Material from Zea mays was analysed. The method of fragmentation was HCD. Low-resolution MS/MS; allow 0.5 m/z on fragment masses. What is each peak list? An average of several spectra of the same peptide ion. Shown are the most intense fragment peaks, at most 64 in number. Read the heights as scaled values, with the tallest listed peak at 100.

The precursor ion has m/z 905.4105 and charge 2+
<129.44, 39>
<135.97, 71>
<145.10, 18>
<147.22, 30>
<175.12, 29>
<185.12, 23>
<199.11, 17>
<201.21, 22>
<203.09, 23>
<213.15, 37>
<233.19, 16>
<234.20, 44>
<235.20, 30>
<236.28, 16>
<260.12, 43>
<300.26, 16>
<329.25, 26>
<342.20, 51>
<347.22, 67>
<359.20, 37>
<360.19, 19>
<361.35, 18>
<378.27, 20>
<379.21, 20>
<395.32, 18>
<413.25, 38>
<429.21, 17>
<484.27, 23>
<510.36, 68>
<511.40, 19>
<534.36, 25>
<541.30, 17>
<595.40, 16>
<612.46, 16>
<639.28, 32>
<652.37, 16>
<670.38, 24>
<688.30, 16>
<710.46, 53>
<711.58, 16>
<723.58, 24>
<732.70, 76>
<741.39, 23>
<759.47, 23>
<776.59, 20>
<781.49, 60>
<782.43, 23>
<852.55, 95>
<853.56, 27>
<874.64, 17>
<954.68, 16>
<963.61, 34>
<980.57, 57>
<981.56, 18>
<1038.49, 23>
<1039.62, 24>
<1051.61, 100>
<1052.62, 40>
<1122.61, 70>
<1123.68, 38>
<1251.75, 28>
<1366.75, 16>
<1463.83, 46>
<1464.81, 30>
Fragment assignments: 135.97 imm. Y | 145.10 b2 | 147.22 y1 | 234.20 y2 | 260.12 b3 | 329.25 y3-H2O or b4-H2O | 347.22 b4 or y3 | 510.36 y4 | 511.40 y4 13C | 541.30 b6-H2O | 639.28 y5 | 670.38 b7-H2O | 688.30 b7 | 710.46 y6 | 711.58 y6 13C | 723.58 y14-H2O^2 | 732.70 y14^2 | 741.39 b8-H2O | 759.47 b8 | 781.49 y7 | 782.43 y7 13C | 852.55 y8 | 853.56 y8 13C | 980.57 y9 | 981.56 y9 13C | 1051.61 y10 | 1052.62 y10 13C | 1122.61 y11 | 1123.68 y11 13C | 1251.75 y12 | 1366.75 y13 | 1463.83 y14 | 1464.81 y14 13C
Proposed sequence: SGDSPDEAAQAAAEYLSK, firm, 99%
Modifications: none
Residues whose order the peaks leave open: S1-G2, Y15-L16